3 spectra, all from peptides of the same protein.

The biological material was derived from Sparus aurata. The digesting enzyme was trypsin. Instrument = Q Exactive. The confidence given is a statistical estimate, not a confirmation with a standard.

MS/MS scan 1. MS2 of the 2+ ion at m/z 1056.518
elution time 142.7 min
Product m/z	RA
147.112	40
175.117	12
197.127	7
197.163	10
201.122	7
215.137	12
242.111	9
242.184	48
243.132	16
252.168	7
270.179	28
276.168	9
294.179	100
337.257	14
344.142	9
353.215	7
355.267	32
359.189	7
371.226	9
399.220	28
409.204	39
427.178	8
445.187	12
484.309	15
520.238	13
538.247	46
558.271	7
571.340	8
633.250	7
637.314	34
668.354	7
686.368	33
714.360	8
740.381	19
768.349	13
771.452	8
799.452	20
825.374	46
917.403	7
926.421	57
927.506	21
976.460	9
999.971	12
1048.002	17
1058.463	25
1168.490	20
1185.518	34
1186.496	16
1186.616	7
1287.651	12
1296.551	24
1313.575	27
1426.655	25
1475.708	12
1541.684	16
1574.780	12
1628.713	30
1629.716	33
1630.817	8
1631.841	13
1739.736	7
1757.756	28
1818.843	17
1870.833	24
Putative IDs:
  LKLESDLQQMTGMVEDFK - 0.99
Peaks accounted for:
147.112	y1+
294.179	y2+
409.204	y3+
538.247	y4+
637.314	y5+
768.349	y6+
825.374	y7+
926.421	y8+
1185.518	y10+
1313.575	y11+
1426.655	y12+
1541.684	y13+
1628.713	y14+
1757.756	y15+
1870.833	y16+
999.971	y17++
242.184	b2+
355.267	b3+
484.309	b4+
571.340	b5+
686.368	b6+
799.452	b7+
927.506	b8+
1287.651	b11+
1475.708	b13+
1574.780	b14+
1818.843	b16+
276.168	y2-H2O+
520.238	y4-H2O+
1168.490	y10-NH3+
1296.551	y11-NH3+
1739.736	y15-H2O+
337.257	b3-H2O+
668.354	b6-H2O+
771.452	a7+
1048.002	p-NH3++
215.137	LE-CO internal
243.132	LE internal
344.142	VED internal
353.215	KLE-H2O internal
371.226	KLE internal
445.187	LESD internal
1629.716	y14+ isotope

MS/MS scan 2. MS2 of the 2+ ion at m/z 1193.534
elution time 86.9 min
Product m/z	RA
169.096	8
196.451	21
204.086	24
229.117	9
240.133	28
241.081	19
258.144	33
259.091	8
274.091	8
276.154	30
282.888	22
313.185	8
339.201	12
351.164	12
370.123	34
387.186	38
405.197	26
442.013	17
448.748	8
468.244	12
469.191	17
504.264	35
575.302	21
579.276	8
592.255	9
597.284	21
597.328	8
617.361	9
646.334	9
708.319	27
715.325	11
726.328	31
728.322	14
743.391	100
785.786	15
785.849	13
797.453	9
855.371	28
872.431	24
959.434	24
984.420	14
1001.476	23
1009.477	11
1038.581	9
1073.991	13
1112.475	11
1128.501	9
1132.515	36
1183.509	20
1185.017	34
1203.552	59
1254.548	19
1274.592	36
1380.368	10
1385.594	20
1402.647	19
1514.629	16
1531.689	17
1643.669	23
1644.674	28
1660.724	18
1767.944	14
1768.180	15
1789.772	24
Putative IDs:
  (pyro)-QEEVKEEEQAAMEEPAAVEEK - 0.99
Peaks accounted for:
276.154	y2+
405.197	y3+
504.264	y4+
575.302	y5+
646.334	y6+
743.391	y7+
872.431	y8+
1001.476	y9+
1132.515	y10+
1203.552	y11+
1274.592	y12+
1402.647	y13+
1531.689	y14+
1660.724	y15+
1789.772	y16+
959.434	y17++
241.081	b2+
370.123	b3+
469.191	b4+
597.284	b5+
726.328	b6+
855.371	b7+
984.420	b8+
1112.475	b9+
1183.509	b10+
592.255	b10++
1254.548	b11+
1385.594	b12+
1514.629	b13+
1643.669	b14+
258.144	y2-H2O+
387.186	y3-H2O+
579.276	b5-H2O+
708.319	b6-H2O+
1185.017	p-NH3++
169.096	PA internal
229.117	EV internal
240.133	PAA internal
259.091	EE internal
339.201	PAAV internal
468.244	PAAVE internal
1644.674	b14+ isotope

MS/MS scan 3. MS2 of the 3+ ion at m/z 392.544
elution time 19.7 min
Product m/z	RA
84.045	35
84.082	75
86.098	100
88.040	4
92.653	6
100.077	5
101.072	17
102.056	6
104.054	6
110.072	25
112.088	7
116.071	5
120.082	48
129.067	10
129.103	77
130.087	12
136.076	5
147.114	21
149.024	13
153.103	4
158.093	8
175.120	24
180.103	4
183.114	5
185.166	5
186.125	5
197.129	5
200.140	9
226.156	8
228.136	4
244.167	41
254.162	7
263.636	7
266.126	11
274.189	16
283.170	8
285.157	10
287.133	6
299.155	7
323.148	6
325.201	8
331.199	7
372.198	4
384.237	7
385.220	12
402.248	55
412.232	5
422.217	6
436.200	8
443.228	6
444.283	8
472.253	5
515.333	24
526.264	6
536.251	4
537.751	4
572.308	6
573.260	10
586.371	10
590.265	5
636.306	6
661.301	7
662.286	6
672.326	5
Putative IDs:
  AKQDM(ox)ALQVR - 0.99
Peaks accounted for:
175.120	y1+
274.189	y2+
402.248	y3+
515.333	y4+
586.371	y5+
200.140	b2+
443.228	b4+
590.265	b5+
661.301	b6+
158.093	y1-NH3+
384.237	y3-H2O+
385.220	y3-NH3+
183.114	b2-NH3+
526.264	b5-CH4SO+
84.045	Imm-Q-NH3
84.082	Imm-K-NH3
86.098	Imm-L/I
88.040	Imm-D
101.072	Imm-Q
104.054	Imm-M
112.088	Imm-R-NH3

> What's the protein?
Keratin, type II cytoskeletal 8-like (LOC115583920, A0A671XHD7).

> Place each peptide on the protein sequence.
LKLESDLQQMTGMVEDFK (228-245), AKQDMALQVR (432-441), QEEVKEEEQAAMEEPAAVEEK (578-598).

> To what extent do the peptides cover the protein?
8% of the protein: 49 of 613 residues.